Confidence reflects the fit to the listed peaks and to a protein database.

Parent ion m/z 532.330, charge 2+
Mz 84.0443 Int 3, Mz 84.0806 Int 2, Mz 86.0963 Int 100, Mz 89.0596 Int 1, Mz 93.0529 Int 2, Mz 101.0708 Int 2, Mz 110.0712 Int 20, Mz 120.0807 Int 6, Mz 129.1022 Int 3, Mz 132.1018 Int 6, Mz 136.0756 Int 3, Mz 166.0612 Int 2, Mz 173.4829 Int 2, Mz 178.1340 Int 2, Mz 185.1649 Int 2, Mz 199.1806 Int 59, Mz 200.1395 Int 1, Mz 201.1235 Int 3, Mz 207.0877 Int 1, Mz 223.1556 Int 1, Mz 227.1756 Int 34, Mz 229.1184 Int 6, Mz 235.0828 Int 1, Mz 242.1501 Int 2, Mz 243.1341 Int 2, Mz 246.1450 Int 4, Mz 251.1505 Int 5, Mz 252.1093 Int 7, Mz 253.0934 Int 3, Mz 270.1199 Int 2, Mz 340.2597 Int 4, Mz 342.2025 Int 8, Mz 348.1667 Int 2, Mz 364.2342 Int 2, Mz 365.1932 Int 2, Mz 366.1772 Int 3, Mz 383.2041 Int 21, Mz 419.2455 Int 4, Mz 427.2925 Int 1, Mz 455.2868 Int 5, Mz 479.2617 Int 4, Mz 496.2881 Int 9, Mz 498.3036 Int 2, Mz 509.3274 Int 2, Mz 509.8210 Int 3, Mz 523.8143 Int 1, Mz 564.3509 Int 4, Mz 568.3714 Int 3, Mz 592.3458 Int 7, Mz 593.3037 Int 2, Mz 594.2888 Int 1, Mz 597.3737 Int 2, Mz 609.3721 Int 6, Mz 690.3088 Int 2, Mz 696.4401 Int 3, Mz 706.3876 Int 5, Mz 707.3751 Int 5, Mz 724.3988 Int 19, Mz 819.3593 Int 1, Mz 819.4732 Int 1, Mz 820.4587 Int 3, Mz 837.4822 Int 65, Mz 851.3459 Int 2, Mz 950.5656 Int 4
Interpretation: LILDIIHNI [99%]
Mods: none | Intensity explained: 86% | Cleavages seen: 8 of 8 | Protein: Cytoplasmic dynein 2 heavy chain 1 (DYNC2H1, Q8NCM8) | Location: 1599-1607 | Protein's organism: Homo sapiens | Observed mass: 1062.645 Da | Order taken from the database: none
Fragment annotation: 132.1018 = y1 | 246.1450 = y2 | 383.2041 = y3 | 496.2881 = y4 | 609.3721 = y5 | 724.3988 = y6 | 837.4822 = y7 | 419.2455 = y7²⁺ | 950.5656 = y8 | 227.1756 = b2 | 340.2597 = b3 | 455.2868 = b4 | 568.3714 = b5 | 229.1184 = y2-NH3 | 365.1932 = y3-H2O | 366.1772 = y3-NH3 | 479.2617 = y4-NH3 | 592.3458 = y5-NH3 | 706.3876 = y6-H2O | 707.3751 = y6-NH3 | 819.4732 = y7-H2O | 820.4587 = y7-NH3 | 199.1806 = a2 | 427.2925 = a4 | 523.8143 = precursor-NH3²⁺ | 223.1556 = IH-CO internal | 251.1505 = IH internal | 252.1093 = HN internal | 342.2025 = ILD internal | 364.2342 = IIH internal | 86.0963 = L/I immonium | 110.0712 = H immonium

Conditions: Sample from Homo sapiens. Sample conditions: run type: fraction series; strain: SK-N-MC expressing HLA-A*02:01; material: cells; health: Ewing sarcoma; treatment: interferon gamma; dose: 100 IU/mL; time: 24 h; extract: HLA class I peptides (bb7.2 immunoprecipitation); fraction: 9. Undigested sample; no protease applied. Fragmentation: HCD; instrument: Orbitrap Fusion.